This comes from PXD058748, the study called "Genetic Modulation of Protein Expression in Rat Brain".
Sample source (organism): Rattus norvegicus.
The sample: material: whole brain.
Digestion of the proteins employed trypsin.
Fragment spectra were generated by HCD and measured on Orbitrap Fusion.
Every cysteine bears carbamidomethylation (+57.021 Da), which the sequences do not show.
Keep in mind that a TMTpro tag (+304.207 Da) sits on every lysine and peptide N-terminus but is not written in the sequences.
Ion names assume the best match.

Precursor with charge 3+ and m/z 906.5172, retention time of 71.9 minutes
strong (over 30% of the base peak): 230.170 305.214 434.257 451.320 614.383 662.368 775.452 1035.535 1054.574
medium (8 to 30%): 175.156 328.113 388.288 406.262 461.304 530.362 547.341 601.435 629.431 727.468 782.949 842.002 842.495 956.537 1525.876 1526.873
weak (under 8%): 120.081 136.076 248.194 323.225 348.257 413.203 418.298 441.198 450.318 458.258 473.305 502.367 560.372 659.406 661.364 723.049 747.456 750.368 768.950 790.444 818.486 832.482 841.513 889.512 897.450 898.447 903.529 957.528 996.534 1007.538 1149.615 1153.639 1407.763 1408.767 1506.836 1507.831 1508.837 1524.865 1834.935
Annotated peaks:
136.076	imm. Y
305.214	tag ion
328.113	internal PDD
406.262	a1
434.257	b1
441.198	internal PDDI
451.320	y1
502.367	internal PK-CO
530.362	internal PK
547.341	b2
614.383	y2
629.431	internal PKV
659.406	internal EPK
662.368	b3
727.468	y3
747.456	a4
775.452	b4
782.949	b8 2+
790.444	internal MEPK
832.482	b9 2+
841.513	internal PKVPD
842.002	y9 2+
842.495	y4
956.537	internal PKVPDD
957.528	y5
1007.538	a6
1035.535	b6
1054.574	y6
1153.639	y7
Proposed peptides:
1) ELDIMEPKVPDDIYK (99%)
Precursor error: +4.4 ppm | Explained intensity: 70% | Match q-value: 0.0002 | Source protein: 26S proteasome non-ATPase regulatory subunit 2 (Psmd2, Q4FZT9) | Species: Rattus norvegicus | Observed mass: 2716.530 Da | Order taken from the database: M5-E6, P7-K8